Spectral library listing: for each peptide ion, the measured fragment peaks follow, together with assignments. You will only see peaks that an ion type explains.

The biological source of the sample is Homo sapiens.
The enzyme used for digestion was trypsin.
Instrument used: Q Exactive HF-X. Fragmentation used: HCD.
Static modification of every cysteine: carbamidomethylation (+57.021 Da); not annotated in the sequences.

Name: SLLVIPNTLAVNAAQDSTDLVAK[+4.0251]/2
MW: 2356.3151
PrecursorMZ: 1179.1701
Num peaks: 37
201.124 18 b2
212.103 6 PN internal
213.160 7 LV internal
222.175 7 y2
295.141 5 PNT-H2O internal
296.197 6 b3-H2O
313.152 7 PNT internal
314.208 85 b3
321.246 4 y3
326.244 3 LLV internal
385.283 12 a4
395.265 13 b4-H2O
413.277 70 b4
426.235 5 IPNT internal
434.330 3 y4
497.275 8 PNTLA internal
498.367 5 a5
508.349 4 b5-H2O
526.366 7 b5
596.343 9 PNTLAV internal
852.460 7 y8
907.477 4 y18-H2O²⁺
907.986 5 y18-NH3²⁺
916.495 12 y18²⁺
963.497 3 y9-NH3
973.034 4 y19²⁺
980.530 9 y9
1051.564 12 y10
1122.593 10 y11
1236.642 26 y12
1335.716 14 y13
1406.750 20 y14
1519.827 10 y15
1734.932 4 y17
1814.972 13 y18-NH3
1831.984 100 y18
1945.059 8 y19
Confidence: very strong

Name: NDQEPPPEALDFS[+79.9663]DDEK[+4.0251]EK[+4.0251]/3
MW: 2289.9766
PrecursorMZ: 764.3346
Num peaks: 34
202.082 8 a2
227.104 5 EP internal
230.077 23 b2
240.098 5 QE-H2O internal
244.093 10 DQ internal
258.109 18 QE internal
280.181 7 y2
340.126 7 b3-H2O
341.108 14 b3-NH3
358.136 38 b3
395.194 8 PPEA internal
412.302 6 y3
421.211 8 EPPP internal
470.151 9 b4-NH3
487.179 21 b4
492.247 7 PPPEA internal
494.249 6 y8-H3PO4²⁺
541.346 10 y4
605.330 5 PPPEAL internal
623.305 7 PPEALD internal
656.372 7 y5
756.868 17 y13-H3PO4²⁺
805.398 72 y14-H3PO4²⁺
840.431 6 y7-H3PO4
853.923 100 y15-H3PO4²⁺
902.912 33 y15²⁺
987.489 19 y8-H3PO4
1085.472 6 y8
1102.513 21 y9-H3PO4
1200.507 8 y9
1215.600 7 y10-H3PO4
1286.641 7 y11-H3PO4
1313.566 5 y10
1512.729 16 y13-H3PO4
Confidence: very strong

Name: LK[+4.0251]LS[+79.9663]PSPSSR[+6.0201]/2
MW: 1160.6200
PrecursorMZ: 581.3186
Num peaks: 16
246.212 25 b2
341.285 6 b3-H2O
359.297 9 b3
409.727 20 y8-H3PO4²⁺
428.318 12 b4-H3PO4
452.258 17 y4
475.788 23 y9-H3PO4²⁺
524.777 11 y9²⁺
532.329 58 parent-H3PO4²⁺
539.288 6 y5
618.332 11 y6-H2O
636.337 88 y6
705.364 38 y7-H3PO4
803.337 8 y7
818.447 100 y8-H3PO4
916.429 11 y8
Confidence: very strong

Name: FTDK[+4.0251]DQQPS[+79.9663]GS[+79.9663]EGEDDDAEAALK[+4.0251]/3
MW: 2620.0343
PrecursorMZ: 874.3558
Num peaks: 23
221.129 24 a2
248.155 8 DK[+4.0251] internal
249.124 18 b2
264.222 22 y2
335.259 17 y3
406.296 24 y4
496.274 8 b4
535.342 10 y5
593.287 11 b5-H2O
606.379 21 y6
611.298 18 b5
722.333 10 b6-NH3
739.359 29 b6
828.833 43 y16-H3PO4²⁺
836.420 40 y8
849.405 23 b7-H2O
850.393 30 b7-NH3
867.416 100 b7
877.821 12 y16²⁺
951.457 50 y9
1080.498 27 y10
1137.526 64 y11
1266.574 12 y12
Confidence: very strong